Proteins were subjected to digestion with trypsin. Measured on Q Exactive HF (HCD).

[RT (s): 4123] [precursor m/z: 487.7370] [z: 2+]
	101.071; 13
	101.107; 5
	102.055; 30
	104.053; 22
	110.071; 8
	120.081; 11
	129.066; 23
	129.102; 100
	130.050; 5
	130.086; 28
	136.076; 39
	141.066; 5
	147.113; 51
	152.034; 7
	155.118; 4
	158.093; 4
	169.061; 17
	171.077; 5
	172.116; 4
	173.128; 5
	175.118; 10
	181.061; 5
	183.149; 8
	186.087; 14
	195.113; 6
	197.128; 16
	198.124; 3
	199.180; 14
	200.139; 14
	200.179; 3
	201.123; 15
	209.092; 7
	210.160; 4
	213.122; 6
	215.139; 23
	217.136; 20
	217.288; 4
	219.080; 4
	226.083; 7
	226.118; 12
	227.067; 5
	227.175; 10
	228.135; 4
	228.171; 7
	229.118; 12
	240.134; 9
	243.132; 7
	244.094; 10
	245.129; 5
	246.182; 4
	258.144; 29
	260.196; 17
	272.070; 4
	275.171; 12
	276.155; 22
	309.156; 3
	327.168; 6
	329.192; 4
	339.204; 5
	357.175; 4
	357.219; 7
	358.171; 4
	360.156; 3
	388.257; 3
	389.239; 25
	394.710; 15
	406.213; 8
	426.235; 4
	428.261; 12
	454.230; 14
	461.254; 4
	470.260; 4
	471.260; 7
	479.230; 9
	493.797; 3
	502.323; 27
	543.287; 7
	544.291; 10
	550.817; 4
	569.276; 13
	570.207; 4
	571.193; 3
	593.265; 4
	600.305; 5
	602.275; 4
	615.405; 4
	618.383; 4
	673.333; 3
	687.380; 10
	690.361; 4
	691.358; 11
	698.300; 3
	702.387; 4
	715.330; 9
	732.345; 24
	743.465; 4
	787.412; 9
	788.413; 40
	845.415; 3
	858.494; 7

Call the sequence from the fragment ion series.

Precursor m/z 487.7370 at 2+ works out to 973.459 Da neutral mass.

y series, read from the C-terminus, starting from water plus a proton (19.018):
y1 147.113: +128.095 = K
y2 246.182: +99.069 = V
y3 406.213: +160.031 = C(+57.02)
y4 569.276: +163.063 = Y
y5 732.345: +163.069 = Y
y6 845.415: +113.070 = L/I
From the final y ion to the full peptide (MH+): 129.05 = E

The peptide ELYYC(+57.02)VK is the match, with a theoretical mass of 973.458 Da. Caveat: nothing in these steps tells L from I.

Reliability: very strong, 99%
Fragment matches:
mz,ion
101.107,imm K
102.055,a1
129.102,y1-H2O
130.086,y1-NH3
136.076,imm Y
147.113,y1
215.139,a2
243.132,b2
246.182,y2
406.213,y3
479.230,parent-NH3(2+)
569.276,y4
732.345,y5
845.415,y6
Likely also present: KVENEDMNKDQILLEK, 4+, precursor 487.25. Ions: b2 228.171, y2 276.155, y3 389.239, b4 471.260, y4 502.323, y5 615.405, b6 715.330, y6 743.465, y7 858.494